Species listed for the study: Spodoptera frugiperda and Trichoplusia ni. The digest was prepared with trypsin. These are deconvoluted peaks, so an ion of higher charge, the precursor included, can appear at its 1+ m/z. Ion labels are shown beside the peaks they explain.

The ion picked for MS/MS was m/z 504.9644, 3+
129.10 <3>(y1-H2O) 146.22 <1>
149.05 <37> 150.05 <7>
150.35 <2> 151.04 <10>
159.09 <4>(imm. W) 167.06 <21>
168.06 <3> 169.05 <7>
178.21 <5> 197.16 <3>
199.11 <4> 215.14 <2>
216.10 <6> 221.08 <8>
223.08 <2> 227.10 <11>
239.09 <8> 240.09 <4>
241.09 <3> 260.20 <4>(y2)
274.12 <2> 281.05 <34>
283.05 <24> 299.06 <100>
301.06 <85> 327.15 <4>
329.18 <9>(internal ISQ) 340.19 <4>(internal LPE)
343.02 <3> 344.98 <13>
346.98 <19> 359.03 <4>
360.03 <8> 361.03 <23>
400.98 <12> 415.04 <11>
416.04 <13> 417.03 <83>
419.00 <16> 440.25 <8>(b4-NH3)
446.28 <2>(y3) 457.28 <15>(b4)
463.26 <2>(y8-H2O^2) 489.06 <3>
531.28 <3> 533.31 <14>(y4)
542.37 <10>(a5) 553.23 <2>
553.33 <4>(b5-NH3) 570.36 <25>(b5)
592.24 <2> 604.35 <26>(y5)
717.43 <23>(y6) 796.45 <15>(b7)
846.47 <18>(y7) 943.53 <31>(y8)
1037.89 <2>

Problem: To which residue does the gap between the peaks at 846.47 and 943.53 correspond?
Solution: A difference of 97.06 is observed; it matches proline (P), residue mass 97.05.

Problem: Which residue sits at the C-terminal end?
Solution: K = lysine.

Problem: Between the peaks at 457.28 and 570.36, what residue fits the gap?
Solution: The gap comes to 113.08. The residue that fits is leucine or isoleucine (L/I), residue mass 113.08.

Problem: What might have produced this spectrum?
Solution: KISQLPELASWIK 99%